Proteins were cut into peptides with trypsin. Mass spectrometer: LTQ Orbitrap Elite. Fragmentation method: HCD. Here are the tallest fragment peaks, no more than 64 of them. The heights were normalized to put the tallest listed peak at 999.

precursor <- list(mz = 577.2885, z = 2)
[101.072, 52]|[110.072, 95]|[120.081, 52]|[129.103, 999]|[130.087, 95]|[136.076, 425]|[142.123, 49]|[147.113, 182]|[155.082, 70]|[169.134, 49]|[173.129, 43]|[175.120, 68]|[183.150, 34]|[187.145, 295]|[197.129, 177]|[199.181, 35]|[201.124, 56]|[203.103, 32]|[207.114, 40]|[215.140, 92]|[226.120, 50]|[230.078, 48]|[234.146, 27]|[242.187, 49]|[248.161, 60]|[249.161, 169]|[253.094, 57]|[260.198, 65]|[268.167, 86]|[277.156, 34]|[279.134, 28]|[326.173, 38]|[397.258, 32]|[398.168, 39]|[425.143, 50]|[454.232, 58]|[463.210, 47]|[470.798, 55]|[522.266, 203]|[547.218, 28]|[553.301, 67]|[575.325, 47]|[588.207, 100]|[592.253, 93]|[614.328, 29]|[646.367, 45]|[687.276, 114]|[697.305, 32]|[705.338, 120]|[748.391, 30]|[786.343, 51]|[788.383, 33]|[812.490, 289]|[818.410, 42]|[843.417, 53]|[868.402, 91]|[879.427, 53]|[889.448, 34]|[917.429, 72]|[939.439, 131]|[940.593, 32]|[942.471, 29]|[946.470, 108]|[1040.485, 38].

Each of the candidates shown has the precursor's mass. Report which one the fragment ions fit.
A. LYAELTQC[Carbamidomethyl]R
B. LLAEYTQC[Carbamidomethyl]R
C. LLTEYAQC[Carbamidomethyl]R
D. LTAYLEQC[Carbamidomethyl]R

Candidate D, LTAYLEQC[Carbamidomethyl]R.

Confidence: 99%
Fragment matches: y1 at 175.120, y3 at 463.210, y4 at 592.253, y5 at 705.338, y6 at 868.402, y7 at 939.439, y8 at 1040.485, b2 at 215.140, b2-H2O at 197.129, b3-H2O at 268.167, a2 at 187.145, Q immonium at 101.072, Y immonium at 136.076